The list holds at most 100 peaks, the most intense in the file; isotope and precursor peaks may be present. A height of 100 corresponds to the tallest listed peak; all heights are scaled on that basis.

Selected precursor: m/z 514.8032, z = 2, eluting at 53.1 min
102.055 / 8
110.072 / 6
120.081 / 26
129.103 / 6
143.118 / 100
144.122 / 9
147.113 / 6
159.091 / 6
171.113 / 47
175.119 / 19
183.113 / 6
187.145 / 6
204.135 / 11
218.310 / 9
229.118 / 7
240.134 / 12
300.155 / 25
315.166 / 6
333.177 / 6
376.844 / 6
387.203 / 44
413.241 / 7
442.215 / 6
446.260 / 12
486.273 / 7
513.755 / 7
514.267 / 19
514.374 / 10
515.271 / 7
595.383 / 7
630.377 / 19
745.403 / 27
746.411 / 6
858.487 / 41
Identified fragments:
y1+ 147.113
y2+ 204.135
y3+ 333.177
y4+ 446.260
y6+ 630.377
y7+ 745.403
y8+ 858.487
b2+ 171.113
y1-H2O+ 129.103
y3-H2O+ 315.166
a2+ 143.118
LD internal 229.118
LDA internal 300.155
LDAL internal 413.241
immonium E 102.055
a2+ M+1 144.122
y7+ M+1 746.411
Possible sequences:
1) AVLDALLEGK (99%)
Modified residues: none | Intensity explained: 63% | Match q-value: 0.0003 | Neutral mass: 1027.592 Da | Order not shown by the fragments: A1-V2, A5-L6

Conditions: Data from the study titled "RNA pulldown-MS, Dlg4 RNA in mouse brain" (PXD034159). The analysed material came from Mus musculus. Conditions of this sample: material: brain lysate; extract: RNA pulldown eluate (biotin elution). Digest: trypsin. Instrument: Q Exactive HF.